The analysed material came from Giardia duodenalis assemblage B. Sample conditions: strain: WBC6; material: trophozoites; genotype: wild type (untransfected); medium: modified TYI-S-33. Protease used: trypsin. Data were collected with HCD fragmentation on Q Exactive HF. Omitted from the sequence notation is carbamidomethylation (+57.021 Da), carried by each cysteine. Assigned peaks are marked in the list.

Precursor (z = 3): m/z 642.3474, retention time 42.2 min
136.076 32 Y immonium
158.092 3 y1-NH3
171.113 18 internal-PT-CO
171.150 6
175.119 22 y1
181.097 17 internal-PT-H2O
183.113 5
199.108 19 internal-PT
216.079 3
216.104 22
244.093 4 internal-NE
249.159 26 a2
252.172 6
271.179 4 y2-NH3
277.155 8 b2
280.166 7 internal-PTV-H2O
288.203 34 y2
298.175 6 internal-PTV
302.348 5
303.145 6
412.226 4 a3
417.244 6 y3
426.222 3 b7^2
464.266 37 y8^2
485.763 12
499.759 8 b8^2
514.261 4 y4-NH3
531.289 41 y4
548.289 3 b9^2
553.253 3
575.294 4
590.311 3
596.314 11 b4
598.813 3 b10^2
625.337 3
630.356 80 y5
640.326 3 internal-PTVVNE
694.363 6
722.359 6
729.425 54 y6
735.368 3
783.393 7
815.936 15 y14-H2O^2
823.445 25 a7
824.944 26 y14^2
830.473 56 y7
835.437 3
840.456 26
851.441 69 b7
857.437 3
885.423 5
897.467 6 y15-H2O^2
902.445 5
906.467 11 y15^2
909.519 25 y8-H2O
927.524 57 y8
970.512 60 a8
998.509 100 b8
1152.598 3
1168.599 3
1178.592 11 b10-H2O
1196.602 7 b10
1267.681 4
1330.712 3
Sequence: LYYRPSAFPTVVNEIR (confidence 0.99)
PTMs: none
Cleavages seen: 12 of 15
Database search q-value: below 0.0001
Source protein: Antigen GTA-2 (QR46_1338, A0A132NX99)
Location: 14-29
Observed mass: 1924.020 Da